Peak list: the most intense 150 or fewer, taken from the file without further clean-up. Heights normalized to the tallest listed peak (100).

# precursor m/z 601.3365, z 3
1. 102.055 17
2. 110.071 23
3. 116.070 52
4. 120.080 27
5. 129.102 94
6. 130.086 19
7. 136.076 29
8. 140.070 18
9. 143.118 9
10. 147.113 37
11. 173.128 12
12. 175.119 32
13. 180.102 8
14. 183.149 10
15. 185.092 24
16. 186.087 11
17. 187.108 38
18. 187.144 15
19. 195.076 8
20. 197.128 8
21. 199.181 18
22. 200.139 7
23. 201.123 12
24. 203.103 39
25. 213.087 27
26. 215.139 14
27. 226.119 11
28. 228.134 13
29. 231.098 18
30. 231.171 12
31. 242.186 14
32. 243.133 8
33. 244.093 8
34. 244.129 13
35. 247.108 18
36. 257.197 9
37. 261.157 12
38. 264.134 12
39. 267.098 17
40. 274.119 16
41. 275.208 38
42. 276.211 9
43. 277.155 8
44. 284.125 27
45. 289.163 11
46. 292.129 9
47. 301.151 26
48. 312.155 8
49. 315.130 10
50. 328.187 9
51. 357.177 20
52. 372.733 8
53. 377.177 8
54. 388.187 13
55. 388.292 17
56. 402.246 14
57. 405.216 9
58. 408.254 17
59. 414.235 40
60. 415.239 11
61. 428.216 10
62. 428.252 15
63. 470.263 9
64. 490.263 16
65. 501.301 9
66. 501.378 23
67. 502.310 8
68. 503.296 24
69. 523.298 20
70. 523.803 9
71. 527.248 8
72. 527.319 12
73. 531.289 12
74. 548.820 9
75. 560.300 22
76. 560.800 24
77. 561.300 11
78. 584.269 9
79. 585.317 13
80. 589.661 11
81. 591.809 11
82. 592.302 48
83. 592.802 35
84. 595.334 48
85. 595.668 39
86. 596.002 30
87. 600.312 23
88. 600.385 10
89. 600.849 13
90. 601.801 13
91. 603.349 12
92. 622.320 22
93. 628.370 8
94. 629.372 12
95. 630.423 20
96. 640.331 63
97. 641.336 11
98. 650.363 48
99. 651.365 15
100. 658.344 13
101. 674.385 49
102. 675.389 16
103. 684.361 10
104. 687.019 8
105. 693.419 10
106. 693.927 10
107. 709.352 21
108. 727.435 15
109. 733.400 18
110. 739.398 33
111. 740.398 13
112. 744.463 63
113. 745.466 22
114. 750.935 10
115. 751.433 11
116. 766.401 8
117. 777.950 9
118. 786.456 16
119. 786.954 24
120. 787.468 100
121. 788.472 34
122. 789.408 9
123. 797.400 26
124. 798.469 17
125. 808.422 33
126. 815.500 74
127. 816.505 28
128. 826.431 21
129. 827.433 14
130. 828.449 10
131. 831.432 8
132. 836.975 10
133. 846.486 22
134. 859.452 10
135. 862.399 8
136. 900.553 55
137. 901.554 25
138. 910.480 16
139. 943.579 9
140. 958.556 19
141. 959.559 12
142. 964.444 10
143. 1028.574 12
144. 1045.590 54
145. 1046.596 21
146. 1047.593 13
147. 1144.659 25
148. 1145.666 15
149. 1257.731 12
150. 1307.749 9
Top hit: ETADKLVSE[+14.0157]ANELIKK
Reliability: 0.90
Alternatives: none in contention
PTMs: methylation on E9 | Share of listed intensity explained: 45% | Bond coverage: 15 of 15 | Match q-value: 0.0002 | Observed mass: 1800.988 Da | Order not fixed by the main ion series: none
Fragment assignments: 129.102 is y_1-H2O | 815.500 is y_7 | 640.331 is b_6-H2O | 744.463 is y_6 | 1045.590 is y_9 | 595.334 is precursor-H2O+++ | 595.668 is precursor-H2O+++ isotope | 203.103 is a_2 | 275.208 is y_2 | 147.113 is y_1 | 739.398 is b_7-H2O | 596.002 is precursor-H2O+++ 2nd isotope | 816.505 is y_7 isotope | 213.087 is b_2-H2O | 284.125 is b_3-H2O | 1144.659 is y_10 | 786.954 is y_14++ isotope | 501.378 is y_4 | 745.466 is y_6 isotope | 1046.596 is y_9 isotope | 826.431 is b_8-H2O | 523.298 is y_9++ | 630.423 is y_5 | 357.177 is NEL internal | 958.556 is y_8 | 130.086 is y_1-NH3 | 231.098 is b_2 | 408.254 is y_7++ | 388.292 is y_3 | 102.055 is a_1 | 798.469 is y_7-NH3 | 786.456 is y_14++ | 1145.666 is y_10 isotope | 428.252 is ADKL internal | 727.435 is y_6-NH3 | 827.433 is b_8-H2O isotope | 658.344 is b_6 | 740.398 is b_7-H2O isotope | 1047.593 is y_9 2nd isotope | 1028.574 is y_9-NH3 | 959.559 is y_8 isotope | 629.372 is y_11++ | 1257.731 is y_11 | 641.336 is b_6-H2O isotope | 751.433 is y_13++ isotope | 693.927 is y_12++ isotope | 693.419 is y_12++ | 750.935 is y_13++ | 428.216 is ANEL internal | 315.130 is ANE internal | 836.975 is y_15++ | 828.449 is b_15++ | 523.803 is y_9++ isotope | 257.197 is y_2-H2O | 777.950 is y_14-NH3++ | 470.263 is NELI internal | 276.211 is y_2 isotope | 372.733 is y_6++ | 527.248 is b_5-H2O

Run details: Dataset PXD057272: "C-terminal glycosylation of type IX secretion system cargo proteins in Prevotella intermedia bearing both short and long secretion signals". Derived from Prevotella intermedia ATCC 25611 = DSM 20706. Recorded for this sample: strain: ATCC 25611; medium: brain-heart infusion and tryptic soy broth with hemin, vitamin K and cysteine; time: 24 h growth. The peptides result from digestion with trypsin. Run on Orbitrap Fusion Lumos.